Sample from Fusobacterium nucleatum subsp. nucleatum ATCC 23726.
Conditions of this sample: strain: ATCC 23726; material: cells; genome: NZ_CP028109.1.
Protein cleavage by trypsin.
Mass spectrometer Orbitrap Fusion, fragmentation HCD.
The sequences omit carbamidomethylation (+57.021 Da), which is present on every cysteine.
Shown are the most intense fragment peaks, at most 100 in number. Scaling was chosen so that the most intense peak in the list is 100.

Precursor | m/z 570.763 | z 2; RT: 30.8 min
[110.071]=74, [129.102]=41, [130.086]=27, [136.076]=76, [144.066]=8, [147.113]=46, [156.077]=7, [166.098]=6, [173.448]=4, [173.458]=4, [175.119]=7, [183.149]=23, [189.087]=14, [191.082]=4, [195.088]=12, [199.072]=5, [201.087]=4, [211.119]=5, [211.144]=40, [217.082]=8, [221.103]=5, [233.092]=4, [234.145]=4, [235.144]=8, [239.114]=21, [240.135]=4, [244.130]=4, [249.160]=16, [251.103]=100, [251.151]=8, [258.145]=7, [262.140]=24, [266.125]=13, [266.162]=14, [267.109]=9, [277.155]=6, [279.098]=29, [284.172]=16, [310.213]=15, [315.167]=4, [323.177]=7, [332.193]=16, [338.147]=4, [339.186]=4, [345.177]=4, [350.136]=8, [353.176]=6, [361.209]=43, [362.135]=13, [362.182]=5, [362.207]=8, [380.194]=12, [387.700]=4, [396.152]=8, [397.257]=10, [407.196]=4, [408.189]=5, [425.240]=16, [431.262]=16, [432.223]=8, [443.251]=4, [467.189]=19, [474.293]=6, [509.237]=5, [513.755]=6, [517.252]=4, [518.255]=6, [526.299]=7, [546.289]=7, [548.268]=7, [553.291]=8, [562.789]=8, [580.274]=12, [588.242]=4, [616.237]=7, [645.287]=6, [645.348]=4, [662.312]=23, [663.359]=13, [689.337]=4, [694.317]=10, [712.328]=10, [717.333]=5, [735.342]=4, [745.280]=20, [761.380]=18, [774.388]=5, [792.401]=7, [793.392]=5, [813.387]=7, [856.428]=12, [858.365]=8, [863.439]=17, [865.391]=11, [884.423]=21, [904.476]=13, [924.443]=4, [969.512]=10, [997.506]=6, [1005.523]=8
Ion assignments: y1 147.113, y3 362.207, y5 548.268, y6 662.312, y7 761.380, y8 924.443, b2 217.082, y1-H2O 129.102, y1-NH3 130.086, y3-NH3 345.177, y5-NH3++ 266.125, y6-NH3 645.287, b2-H2O 199.072, b3-H2O 362.135, a2 189.087, immonium Y 136.076
Top hit: DTYVNGENTK (0.99)
Modifications: none
Chemical formula: C47H73N13O20
Calculated mass: 1139.5095 Da
Intensity explained: 24%
Cleavages seen: 6 of 9
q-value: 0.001
Source protein: MORN repeat protein (HMPREF0397_0397, D5RB12)
Taxon: Fusobacterium nucleatum
Precursor neutral mass: 1139.511 Da
Likely also present: DYAEHEIHK (2+, m/z 571.27): b2 279.098, y2 284.172, b3 350.136, y3 397.257, y4 526.299, b5 616.237, y5 663.359, b6 745.280, y6 792.401, b7 858.365, y7 863.439